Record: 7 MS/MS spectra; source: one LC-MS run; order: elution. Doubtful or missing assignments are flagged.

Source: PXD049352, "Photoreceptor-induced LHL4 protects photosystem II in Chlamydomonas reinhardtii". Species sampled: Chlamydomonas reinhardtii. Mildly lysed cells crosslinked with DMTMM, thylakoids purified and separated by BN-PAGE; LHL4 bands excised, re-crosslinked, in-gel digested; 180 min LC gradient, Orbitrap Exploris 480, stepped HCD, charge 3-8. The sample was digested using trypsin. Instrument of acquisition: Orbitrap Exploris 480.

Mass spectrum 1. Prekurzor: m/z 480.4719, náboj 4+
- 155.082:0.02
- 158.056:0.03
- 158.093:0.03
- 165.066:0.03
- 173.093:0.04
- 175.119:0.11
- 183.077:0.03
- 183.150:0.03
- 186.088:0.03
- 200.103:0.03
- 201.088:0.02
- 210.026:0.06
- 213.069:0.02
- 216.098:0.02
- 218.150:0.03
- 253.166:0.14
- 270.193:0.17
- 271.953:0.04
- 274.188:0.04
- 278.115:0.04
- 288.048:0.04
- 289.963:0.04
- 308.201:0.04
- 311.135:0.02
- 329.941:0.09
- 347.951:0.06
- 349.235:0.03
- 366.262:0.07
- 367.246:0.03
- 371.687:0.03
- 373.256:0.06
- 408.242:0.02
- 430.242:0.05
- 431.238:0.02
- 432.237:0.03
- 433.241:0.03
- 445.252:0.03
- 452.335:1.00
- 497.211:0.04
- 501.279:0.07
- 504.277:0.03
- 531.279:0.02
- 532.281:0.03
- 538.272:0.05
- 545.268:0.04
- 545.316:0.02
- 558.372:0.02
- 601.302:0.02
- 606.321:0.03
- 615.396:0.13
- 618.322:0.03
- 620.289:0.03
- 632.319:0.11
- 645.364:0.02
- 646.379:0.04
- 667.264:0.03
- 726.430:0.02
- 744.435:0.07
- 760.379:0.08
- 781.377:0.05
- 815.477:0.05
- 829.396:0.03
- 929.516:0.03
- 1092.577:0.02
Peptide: C[Carbamidomethyl]PC[Carbamidomethyl]HGSQYNAEGK[Carbamidomethyl]VVR (moderate)
Peak assignments: y1+ at 175.119, y2+ at 274.188, y3+ at 373.256, y4+ at 558.372, y5+ at 615.396, y5++ at 308.201, y6+ at 744.435, y7+ at 815.477, y7++ at 408.242, y8+ at 929.516, y9+ at 1092.577, y1-NH3+ at 158.093, y6-H2O+ at 726.430

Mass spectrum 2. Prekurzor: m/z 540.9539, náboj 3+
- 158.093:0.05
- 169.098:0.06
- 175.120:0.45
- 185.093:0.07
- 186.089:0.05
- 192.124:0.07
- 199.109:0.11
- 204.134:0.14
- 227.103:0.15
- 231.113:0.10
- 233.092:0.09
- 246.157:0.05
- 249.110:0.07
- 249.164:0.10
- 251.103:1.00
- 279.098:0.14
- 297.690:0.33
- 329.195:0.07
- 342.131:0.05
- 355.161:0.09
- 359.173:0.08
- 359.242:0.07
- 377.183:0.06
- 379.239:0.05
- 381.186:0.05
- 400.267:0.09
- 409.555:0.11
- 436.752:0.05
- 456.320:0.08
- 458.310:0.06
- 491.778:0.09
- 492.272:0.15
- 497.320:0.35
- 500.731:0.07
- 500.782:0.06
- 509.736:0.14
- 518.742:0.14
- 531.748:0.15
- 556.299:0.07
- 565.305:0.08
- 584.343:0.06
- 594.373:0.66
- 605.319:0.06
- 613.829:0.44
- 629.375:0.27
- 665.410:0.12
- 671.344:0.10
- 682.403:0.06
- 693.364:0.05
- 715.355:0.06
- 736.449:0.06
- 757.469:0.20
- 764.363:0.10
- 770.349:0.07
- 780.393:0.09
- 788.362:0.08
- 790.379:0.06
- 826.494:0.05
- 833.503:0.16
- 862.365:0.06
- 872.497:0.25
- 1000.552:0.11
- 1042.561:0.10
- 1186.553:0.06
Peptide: KAFQD[Dehydrated]DTPAAPPPKR (very weak); or KAFQDD[Dehydrated]TPAAPPPKR (very weak); or KAFQDDT[Dehydrated]PAAPPPKR (very weak)
Peak assignments under the best match: y1+ at 175.120, y3+ at 400.267, y4+ at 497.320, y4++ at 249.164, y5+ at 594.373, y5++ at 297.690, y6+ at 665.410, y7+ at 736.449, y8+ at 833.503, b7+ at 788.362, y1-NH3+ at 158.093, y3-NH3++ at 192.124, b3-H2O+ at 329.195, b7-H2O+ at 770.349, b14-NH3++ at 715.355

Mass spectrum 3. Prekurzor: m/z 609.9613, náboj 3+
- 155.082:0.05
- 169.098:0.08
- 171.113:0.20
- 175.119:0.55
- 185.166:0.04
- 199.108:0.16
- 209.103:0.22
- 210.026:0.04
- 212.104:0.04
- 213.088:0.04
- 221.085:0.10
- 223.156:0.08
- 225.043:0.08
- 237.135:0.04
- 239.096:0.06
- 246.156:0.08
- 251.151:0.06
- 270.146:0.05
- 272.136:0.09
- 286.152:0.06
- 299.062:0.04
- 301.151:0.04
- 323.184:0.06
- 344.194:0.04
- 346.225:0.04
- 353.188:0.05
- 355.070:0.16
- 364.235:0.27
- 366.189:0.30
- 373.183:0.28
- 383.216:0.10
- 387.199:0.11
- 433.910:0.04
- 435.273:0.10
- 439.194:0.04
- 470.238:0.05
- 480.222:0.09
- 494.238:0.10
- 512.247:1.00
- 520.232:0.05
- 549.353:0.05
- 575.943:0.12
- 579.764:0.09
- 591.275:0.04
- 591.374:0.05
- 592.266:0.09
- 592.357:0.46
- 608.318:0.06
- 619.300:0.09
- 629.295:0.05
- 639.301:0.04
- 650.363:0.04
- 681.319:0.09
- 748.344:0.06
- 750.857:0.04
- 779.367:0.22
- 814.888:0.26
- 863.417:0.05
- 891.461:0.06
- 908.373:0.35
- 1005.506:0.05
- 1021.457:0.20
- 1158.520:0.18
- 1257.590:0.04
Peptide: TPAGSGVVHIC[Carbamidomethyl]EVNAC[Carbamidomethyl]R with an M+1 precursor (very strong)
Peak assignments: y1+ at 175.119, y4+ at 520.232, y5+ at 619.300, y6+ at 748.344, y7+ at 908.373, y8+ at 1021.457, y9+ at 1158.520, y9++ at 579.764, y10+ at 1257.590, y10++ at 629.295, y13++ at 750.857, y14++ at 779.367, y15++ at 814.888, y16++ at 863.417, y16+++ at 575.943, b2+ at 199.108, b3+ at 270.146, a2+ at 171.113, int GSGV at 301.151

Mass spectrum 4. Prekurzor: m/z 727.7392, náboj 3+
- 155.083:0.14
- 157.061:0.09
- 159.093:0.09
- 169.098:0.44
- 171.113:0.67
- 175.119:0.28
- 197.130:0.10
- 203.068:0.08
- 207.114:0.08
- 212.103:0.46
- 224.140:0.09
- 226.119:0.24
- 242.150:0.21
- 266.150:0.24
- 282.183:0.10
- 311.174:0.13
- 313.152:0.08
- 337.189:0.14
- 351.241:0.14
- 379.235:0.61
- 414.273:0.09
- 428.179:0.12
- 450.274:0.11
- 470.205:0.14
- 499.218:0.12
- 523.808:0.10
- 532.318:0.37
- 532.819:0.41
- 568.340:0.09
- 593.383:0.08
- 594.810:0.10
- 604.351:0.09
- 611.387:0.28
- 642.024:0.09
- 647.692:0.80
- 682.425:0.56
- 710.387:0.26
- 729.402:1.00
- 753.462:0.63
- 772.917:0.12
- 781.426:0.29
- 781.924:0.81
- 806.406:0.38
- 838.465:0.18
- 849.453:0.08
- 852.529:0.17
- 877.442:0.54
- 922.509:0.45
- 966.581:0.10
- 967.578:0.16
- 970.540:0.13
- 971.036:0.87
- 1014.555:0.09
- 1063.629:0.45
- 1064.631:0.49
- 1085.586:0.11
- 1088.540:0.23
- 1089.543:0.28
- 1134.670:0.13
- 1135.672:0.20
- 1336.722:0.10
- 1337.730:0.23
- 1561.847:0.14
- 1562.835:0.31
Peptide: GLAPPALPQSDAPNVAAE[Dehydrated]KPKK (weak)
Peak assignments: y5+ at 611.387, y6+ at 682.425, y7+ at 753.462, y8+ at 852.529, y9+ at 966.581, y10+ at 1063.629, y10++ at 532.318, y11+ at 1134.670, y13+ at 1336.722, y15+ at 1561.847, y15++ at 781.426, y19++ at 970.540, b2+ at 171.113, b3+ at 242.150, y5-H2O+ at 593.383, y10-NH3++ at 523.808, y15-NH3++ at 772.917, b3-H2O+ at 224.140, int APP at 266.150, int LAP at 282.183, int PNV at 311.174, int PQS at 313.152, int E[Dehydrated]KP at 337.189, int LAPP at 379.235, int PQSD at 428.179, int PQSDA at 499.218, int PPALPQ at 604.351, y10++ 13C at 532.819, y10+ 13C at 1064.631

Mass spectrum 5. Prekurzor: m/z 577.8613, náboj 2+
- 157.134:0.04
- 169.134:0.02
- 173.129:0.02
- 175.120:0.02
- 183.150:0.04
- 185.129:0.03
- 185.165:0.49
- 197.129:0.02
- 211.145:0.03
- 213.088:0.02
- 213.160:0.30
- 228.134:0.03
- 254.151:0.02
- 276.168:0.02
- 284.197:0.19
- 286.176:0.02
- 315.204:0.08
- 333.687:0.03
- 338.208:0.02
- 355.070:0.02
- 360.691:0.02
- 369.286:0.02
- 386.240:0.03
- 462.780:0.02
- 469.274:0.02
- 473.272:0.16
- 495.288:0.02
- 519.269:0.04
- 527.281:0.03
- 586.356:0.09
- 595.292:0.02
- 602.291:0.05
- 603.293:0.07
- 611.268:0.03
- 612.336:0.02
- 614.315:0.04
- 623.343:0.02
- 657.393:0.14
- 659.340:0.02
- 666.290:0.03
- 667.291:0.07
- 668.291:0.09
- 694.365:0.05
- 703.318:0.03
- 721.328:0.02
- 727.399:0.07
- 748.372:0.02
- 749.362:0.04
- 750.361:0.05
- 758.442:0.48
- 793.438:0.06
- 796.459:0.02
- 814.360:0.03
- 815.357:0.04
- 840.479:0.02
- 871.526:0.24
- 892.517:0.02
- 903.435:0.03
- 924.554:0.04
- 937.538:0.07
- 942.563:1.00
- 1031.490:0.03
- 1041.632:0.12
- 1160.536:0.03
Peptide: IVAITALSE[Dehydrated]KK (weak); or IVAITALS[Dehydrated]EKK (very weak)
Peak assignments under the best match: y3+ at 386.240, y4+ at 473.272, y5+ at 586.356, y6+ at 657.393, y7+ at 758.442, y8+ at 871.526, y9+ at 942.563, y10+ at 1041.632, b2+ at 213.160, b3+ at 284.197, y9-H2O+ at 924.554, y9-H2O++ at 462.780, a2+ at 185.165, int AI-CO at 157.134, int AI at 185.129, int AIT at 286.176

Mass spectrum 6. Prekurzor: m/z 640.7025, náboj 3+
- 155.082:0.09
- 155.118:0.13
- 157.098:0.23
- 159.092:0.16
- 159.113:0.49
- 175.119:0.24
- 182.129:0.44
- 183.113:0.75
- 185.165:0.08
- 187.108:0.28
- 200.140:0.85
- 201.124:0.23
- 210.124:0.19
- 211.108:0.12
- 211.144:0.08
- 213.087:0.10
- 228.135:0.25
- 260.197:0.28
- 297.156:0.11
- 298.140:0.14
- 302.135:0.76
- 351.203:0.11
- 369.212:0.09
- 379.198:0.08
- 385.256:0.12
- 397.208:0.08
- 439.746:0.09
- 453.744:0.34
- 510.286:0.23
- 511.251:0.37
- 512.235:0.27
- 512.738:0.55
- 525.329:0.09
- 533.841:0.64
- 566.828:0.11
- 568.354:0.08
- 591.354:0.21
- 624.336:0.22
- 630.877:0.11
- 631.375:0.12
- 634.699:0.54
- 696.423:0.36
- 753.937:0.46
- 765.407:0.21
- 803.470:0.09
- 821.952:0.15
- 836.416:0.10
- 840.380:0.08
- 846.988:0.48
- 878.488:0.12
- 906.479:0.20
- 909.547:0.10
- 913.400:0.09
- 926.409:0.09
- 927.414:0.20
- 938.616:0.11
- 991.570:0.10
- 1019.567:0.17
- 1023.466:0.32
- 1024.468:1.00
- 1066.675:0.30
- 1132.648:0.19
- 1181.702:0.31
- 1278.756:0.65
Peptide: QVSVDLPDQKGRLE[Dehydrated]ILK (moderate)
Peak assignments: y2+ at 260.197, y8+ at 938.616, y9+ at 1066.675, y9++ at 533.841, y10+ at 1181.702, y10++ at 591.354, y11+ at 1278.756, y12++ at 696.423, y13++ at 753.937, y14++ at 803.470, y15++ at 846.988, b2+ at 228.135, y9-NH3++ at 525.329, y11-H2O++ at 630.877, b2-H2O+ at 210.124, b2-NH3+ at 211.108, b3-H2O+ at 297.156, b3-NH3+ at 298.140, b4-NH3+ at 397.208, b5-H2O+ at 511.251, b5-NH3+ at 512.235, b6-H2O+ at 624.336, b8-H2O+ at 836.416, b14-H2O++ at 765.407, b15-H2O++ at 821.952, b16-H2O++ at 878.488, a2+ at 200.140, precursor-H2O+++ at 634.699, int VS-CO at 159.113, int VS at 187.108, int LP at 211.144, int PD at 213.087, int SVD at 302.135, y11-H2O++ 13C at 631.375

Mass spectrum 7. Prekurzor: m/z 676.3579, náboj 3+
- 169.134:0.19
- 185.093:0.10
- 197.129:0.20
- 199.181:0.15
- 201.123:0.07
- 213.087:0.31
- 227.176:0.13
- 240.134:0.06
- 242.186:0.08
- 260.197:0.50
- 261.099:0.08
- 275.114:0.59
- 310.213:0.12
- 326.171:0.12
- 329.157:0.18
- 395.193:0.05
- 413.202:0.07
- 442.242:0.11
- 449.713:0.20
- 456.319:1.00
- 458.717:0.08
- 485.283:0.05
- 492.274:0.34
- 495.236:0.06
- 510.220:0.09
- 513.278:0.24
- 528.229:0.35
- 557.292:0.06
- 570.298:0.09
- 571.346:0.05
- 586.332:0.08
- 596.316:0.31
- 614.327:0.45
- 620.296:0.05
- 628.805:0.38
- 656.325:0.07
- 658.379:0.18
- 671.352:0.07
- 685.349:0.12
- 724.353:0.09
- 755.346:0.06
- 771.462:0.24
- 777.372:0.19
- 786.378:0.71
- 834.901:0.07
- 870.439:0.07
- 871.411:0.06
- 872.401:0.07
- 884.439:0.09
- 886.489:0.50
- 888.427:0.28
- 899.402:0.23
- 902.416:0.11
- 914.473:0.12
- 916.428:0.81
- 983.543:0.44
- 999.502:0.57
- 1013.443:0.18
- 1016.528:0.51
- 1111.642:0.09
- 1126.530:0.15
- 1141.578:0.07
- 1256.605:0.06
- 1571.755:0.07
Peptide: no peptide assigned